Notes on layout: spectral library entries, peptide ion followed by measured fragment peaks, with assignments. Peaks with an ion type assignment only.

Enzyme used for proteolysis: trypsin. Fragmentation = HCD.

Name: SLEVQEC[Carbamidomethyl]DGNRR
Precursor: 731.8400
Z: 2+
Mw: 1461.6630
│ MZ │ RA │ ion │
│ 173.128 │ 0.48 │ a2 │
│ 175.119 │ 0.59 │ y1 │
│ 201.123 │ 0.61 │ b2 │
│ 211.106 │ 0.04 │ int. EV-H2O │
│ 228.134 │ 0.07 │ int. VQ │
│ 229.116 │ 0.04 │ int. EV │
│ 258.108 │ 0.04 │ int. QE │
│ 312.155 │ 0.02 │ b3-H2O │
│ 330.165 │ 0.58 │ b3 │
│ 339.164 │ 0.08 │ int. EVQ-H2O │
│ 357.176 │ 0.09 │ int. EVQ │
│ 389.176 │ 0.15 │ y6^2+ │
│ 401.237 │ 0.03 │ a4 │
│ 411.223 │ 0.02 │ b4-H2O │
│ 429.233 │ 0.22 │ b4 │
│ 453.691 │ 0.03 │ y7^2+ │
│ 485.256 │ 0.14 │ y4-NH3 │
│ 502.283 │ 1.00 │ y4 │
│ 509.209 │ 0.04 │ y8-NH3^2+ │
│ 517.725 │ 0.08 │ y8^2+ │
│ 533.163 │ 0.06 │ int. QEC[Carbamidomethyl]D │
│ 557.288 │ 0.07 │ b5 │
│ 558.746 │ 0.07 │ y9-NH3^2+ │
│ 567.259 │ 0.62 │ y9^2+ │
│ 599.299 │ 0.02 │ y5-H2O │
│ 600.280 │ 0.08 │ y5-NH3 │
│ 623.268 │ 0.03 │ y10-NH3^2+ │
│ 631.782 │ 0.15 │ y10^2+ │
│ 668.315 │ 0.03 │ b6-H2O │
│ 686.337 │ 0.27 │ b6 │
│ 688.317 │ 0.04 │ y11^2+ │
│ 722.834 │ 0.39 │ prec-H2O^2+ │
│ 723.329 │ 0.52 │ prec-NH3^2+ │
│ 759.327 │ 0.07 │ y6-H2O │
│ 760.316 │ 0.25 │ y6-NH3 │
│ 777.331 │ 0.06 │ y6 │
│ 846.354 │ 0.03 │ b7 │
│ 888.364 │ 0.03 │ y7-H2O │
│ 889.361 │ 0.31 │ y7-NH3 │
│ 961.394 │ 0.17 │ b8 │
│ 1016.439 │ 0.07 │ y8-H2O │
│ 1017.413 │ 0.36 │ y8-NH3 │
│ 1034.453 │ 0.03 │ y8 │
│ 1116.489 │ 0.22 │ y9-NH3 │
│ 1245.517 │ 0.14 │ y10-NH3 │
│ 1288.562 │ 0.15 │ b11 │
$$$$
Posterior probability: 0.99

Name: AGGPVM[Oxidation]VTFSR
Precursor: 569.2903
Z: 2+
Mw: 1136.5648
│ MZ │ RA │ ion │
│ 120.081 │ 0.04 │ imm F │
│ 127.086 │ 0.07 │ int. GP-CO │
│ 129.066 │ 0.12 │ b2 │
│ 155.081 │ 0.17 │ int. GP │
│ 169.133 │ 0.28 │ int. PV-CO │
│ 175.119 │ 0.14 │ y1 │
│ 186.088 │ 0.06 │ b3 │
│ 197.128 │ 0.16 │ int. PV │
│ 212.102 │ 0.05 │ int. GGP │
│ 254.151 │ 0.11 │ int. GPV │
│ 262.152 │ 0.07 │ y2 │
│ 283.141 │ 0.05 │ b4 │
│ 311.171 │ 0.04 │ int. GGPV │
│ 344.162 │ 0.06 │ int. PVM[Oxidation] │
│ 354.214 │ 0.17 │ a5 │
│ 382.208 │ 0.07 │ b5 │
│ 401.183 │ 0.04 │ int. GPVM[Oxidation] │
│ 409.220 │ 0.21 │ y3 │
│ 465.245 │ 0.06 │ b6-CH4SO │
│ 473.261 │ 0.12 │ y9-CH4SO^2+ │
│ 476.749 │ 0.87 │ y8^2+ │
│ 505.260 │ 0.37 │ y9^2+ │
│ 510.266 │ 0.72 │ y4 │
│ 529.244 │ 0.04 │ b6 │
│ 533.768 │ 0.04 │ y10^2+ │
│ 537.288 │ 0.07 │ prec-CH4SO^2+ │
│ 609.334 │ 0.78 │ y5 │
│ 692.370 │ 0.58 │ y6-CH4SO │
│ 756.369 │ 1.00 │ y6 │
│ 791.438 │ 0.19 │ y7-CH4SO │
│ 855.440 │ 0.31 │ y7 │
│ 945.511 │ 0.05 │ y9-CH4SO │
│ 952.490 │ 0.06 │ y8 │
│ 1009.507 │ 0.06 │ y9 │
$$$$
Posterior probability: 0.99

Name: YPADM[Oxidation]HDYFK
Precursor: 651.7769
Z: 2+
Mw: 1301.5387
│ MZ │ RA │ ion │
│ 120.081 │ 0.14 │ imm F │
│ 129.102 │ 0.44 │ y1-H2O │
│ 130.086 │ 0.17 │ y1-NH3 │
│ 136.075 │ 0.62 │ imm Y │
│ 141.102 │ 0.09 │ int. PA-CO │
│ 147.113 │ 0.37 │ y1 │
│ 169.097 │ 0.09 │ int. PA │
│ 187.070 │ 0.04 │ int. AD │
│ 233.128 │ 0.25 │ a2 │
│ 261.123 │ 0.17 │ b2 │
│ 276.169 │ 0.04 │ y2-H2O │
│ 284.122 │ 0.12 │ int. PAD │
│ 294.180 │ 0.22 │ y2 │
│ 332.159 │ 0.05 │ b3 │
│ 423.657 │ 0.13 │ b7^2+ │
│ 431.160 │ 0.03 │ int. PADM[Oxidation] │
│ 447.186 │ 0.07 │ b4 │
│ 457.243 │ 0.21 │ y3 │
│ 486.198 │ 0.05 │ y7^2+ │
│ 489.717 │ 0.04 │ y8-CH4SO^2+ │
│ 505.189 │ 0.02 │ b8^2+ │
│ 515.154 │ 0.03 │ int. DM[Oxidation]HD │
│ 521.717 │ 0.09 │ y8^2+ │
│ 538.245 │ 0.55 │ y9-CH4SO^2+ │
│ 561.240 │ 0.09 │ y9-H2O^2+ │
│ 570.244 │ 1.00 │ y9^2+ │
│ 572.269 │ 0.09 │ y4 │
│ 619.776 │ 0.18 │ prec-CH4SO^2+ │
│ 683.242 │ 0.09 │ int. PADM[Oxidation]HD │
│ 709.331 │ 0.10 │ y5 │
│ 792.364 │ 0.08 │ y6-CH4SO │
│ 846.302 │ 0.15 │ b7 │
│ 856.368 │ 0.10 │ y6 │
│ 907.393 │ 0.16 │ y7-CH4SO │
│ 971.392 │ 0.17 │ y7 │
│ 978.430 │ 0.30 │ y8-CH4SO │
│ 981.372 │ 0.03 │ a8 │
│ 1009.361 │ 0.06 │ b8 │
│ 1042.422 │ 0.32 │ y8 │
│ 1075.484 │ 0.12 │ y9-CH4SO │
│ 1092.433 │ 0.02 │ b9-CH4SO │
│ 1139.479 │ 0.12 │ y9 │
│ 1156.441 │ 0.04 │ b9 │
$$$$
Posterior probability: 0.99

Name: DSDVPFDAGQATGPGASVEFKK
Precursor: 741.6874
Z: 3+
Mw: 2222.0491
│ MZ │ RA │ ion │
│ 120.081 │ 0.19 │ imm F │
│ 129.102 │ 0.39 │ y1-H2O │
│ 130.086 │ 0.07 │ y1-NH3 │
│ 147.113 │ 0.19 │ y1 │
│ 175.071 │ 0.08 │ a2 │
│ 185.055 │ 0.20 │ b2-H2O │
│ 203.065 │ 0.10 │ b2 │
│ 300.083 │ 0.56 │ b3-H2O │
│ 313.150 │ 0.08 │ int. TGPG │
│ 318.093 │ 0.89 │ b3 │
│ 360.154 │ 0.16 │ int. PFD │
│ 372.151 │ 0.07 │ int. DAGQ │
│ 389.164 │ 0.21 │ a4 │
│ 417.161 │ 0.11 │ b4 │
│ 422.275 │ 0.07 │ y3 │
│ 431.189 │ 0.07 │ int. PFDA │
│ 481.767 │ 0.08 │ y9^2+ │
│ 737.411 │ 0.07 │ y6 │
│ 781.887 │ 0.10 │ y16^2+ │
│ 894.952 │ 0.06 │ y18-H2O^2+ │
│ 895.442 │ 0.10 │ y18-NH3^2+ │
│ 903.953 │ 1.00 │ y18^2+ │
│ 962.528 │ 0.17 │ y9 │
│ 1019.548 │ 0.26 │ y10 │
│ 1120.601 │ 0.20 │ y11 │
│ 1191.638 │ 0.13 │ y12 │
$$$$
Posterior probability: 0.99

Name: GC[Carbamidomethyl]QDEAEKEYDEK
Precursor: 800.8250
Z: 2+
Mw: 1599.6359
│ MZ │ RA │ ion │
│ 129.102 │ 0.56 │ y1-H2O │
│ 130.086 │ 0.26 │ y1-NH3 │
│ 133.043 │ 0.03 │ imm C(cam) │
│ 136.076 │ 0.04 │ imm Y │
│ 147.113 │ 0.49 │ y1 │
│ 190.065 │ 0.17 │ a2 │
│ 201.086 │ 0.06 │ int. EA │
│ 218.059 │ 0.63 │ b2 │
│ 227.066 │ 0.03 │ int. DE-H2O │
│ 244.093 │ 0.20 │ int. QD │
│ 245.076 │ 0.06 │ int. DE │
│ 258.145 │ 0.93 │ y2-H2O │
│ 276.155 │ 1.00 │ y2 │
│ 289.096 │ 0.07 │ int. C[Carbamidomethyl]Q │
│ 329.092 │ 0.03 │ b3-NH3 │
│ 346.118 │ 0.14 │ b3 │
│ 373.133 │ 0.07 │ int. QDE │
│ 391.181 │ 0.31 │ y3 │
│ 404.124 │ 0.03 │ int. C[Carbamidomethyl]QD │
│ 444.118 │ 0.06 │ b4-NH3 │
│ 458.225 │ 0.03 │ int. EAEK │
│ 461.144 │ 0.24 │ b4 │
│ 536.234 │ 0.10 │ y4-H2O │
│ 554.247 │ 0.42 │ y4 │
│ 570.757 │ 0.03 │ y9^2+ │
│ 572.176 │ 0.07 │ b5-H2O │
│ 590.187 │ 0.09 │ b5 │
│ 628.273 │ 0.06 │ y10^2+ │
│ 643.209 │ 0.03 │ b6-H2O │
│ 661.227 │ 0.09 │ b6 │
│ 665.279 │ 0.19 │ y5-H2O │
│ 683.290 │ 0.57 │ y5 │
│ 692.296 │ 0.24 │ y11^2+ │
│ 763.807 │ 0.03 │ y12-NH3^2+ │
│ 772.314 │ 0.16 │ y12^2+ │
│ 790.268 │ 0.12 │ b7 │
│ 792.315 │ 0.27 │ prec-NH3^2+ │
│ 793.373 │ 0.08 │ y6-H2O │
│ 811.382 │ 0.48 │ y6 │
│ 922.412 │ 0.12 │ y7-H2O │
│ 940.426 │ 0.36 │ y7 │
│ 993.449 │ 0.10 │ y8-H2O │
│ 1011.463 │ 0.63 │ y8 │
│ 1029.392 │ 0.11 │ b9-H2O │
│ 1047.402 │ 0.27 │ b9 │
│ 1122.497 │ 0.13 │ y9-H2O │
│ 1140.507 │ 0.40 │ y9 │
│ 1210.465 │ 0.16 │ b10 │
│ 1237.520 │ 0.15 │ y10-H2O │
│ 1238.500 │ 0.06 │ y10-NH3 │
│ 1255.532 │ 0.68 │ y10 │
│ 1307.475 │ 0.03 │ b11-H2O │
│ 1308.457 │ 0.06 │ b11-NH3 │
│ 1325.496 │ 0.69 │ b11 │
│ 1366.561 │ 0.30 │ y11-NH3 │
│ 1383.592 │ 0.22 │ y11 │
│ 1454.532 │ 0.16 │ b12 │
$$$$
Posterior probability: 0.99

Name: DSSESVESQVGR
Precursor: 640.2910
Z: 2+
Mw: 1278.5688
│ MZ │ RA │ ion │
│ 159.113 │ 0.03 │ int. SV-CO │
│ 175.071 │ 0.14 │ a2 │
│ 175.118 │ 0.10 │ y1 │
│ 185.056 │ 0.08 │ b2-H2O │
│ 187.107 │ 0.04 │ int. SV │
│ 189.087 │ 0.07 │ int. SE-CO │
│ 199.071 │ 0.12 │ int. SE-H2O │
│ 201.122 │ 0.01 │ int. VE-CO │
│ 203.066 │ 0.13 │ b2 │
│ 217.081 │ 0.19 │ int. SE │
│ 229.116 │ 0.04 │ int. VE │
│ 232.140 │ 0.27 │ y2 │
│ 272.087 │ 0.27 │ b3-H2O │
│ 286.103 │ 0.11 │ int. SSE-H2O │
│ 290.097 │ 0.04 │ b3 │
│ 298.139 │ 0.03 │ int. ESV-H2O │
│ 304.114 │ 0.10 │ int. SSE │
│ 316.150 │ 0.02 │ int. ESV │
│ 331.208 │ 0.14 │ y3 │
│ 391.146 │ 0.03 │ a4 │
│ 401.129 │ 0.13 │ b4-H2O │
│ 419.139 │ 0.04 │ b4 │
│ 422.223 │ 0.02 │ y8-H2O^2+ │
│ 441.257 │ 0.01 │ y4-H2O │
│ 444.208 │ 0.01 │ int. VESQ │
│ 459.267 │ 0.11 │ y4 │
│ 488.159 │ 0.06 │ b5-H2O │
│ 506.172 │ 0.05 │ b5 │
│ 530.257 │ 0.17 │ y10-H2O^2+ │
│ 546.299 │ 0.49 │ y5 │
│ 587.233 │ 0.04 │ b6-H2O │
│ 657.328 │ 0.08 │ y6-H2O │
│ 658.320 │ 0.02 │ y6-NH3 │
│ 675.341 │ 0.93 │ y6 │
│ 774.410 │ 0.47 │ y7 │
│ 843.431 │ 0.05 │ y8-H2O │
│ 861.441 │ 1.00 │ y8 │
│ 972.475 │ 0.06 │ y9-H2O │
│ 990.485 │ 0.24 │ y9 │
│ 1059.503 │ 0.03 │ y10-H2O │
│ 1077.512 │ 0.17 │ y10 │
$$$$
Posterior probability: 0.99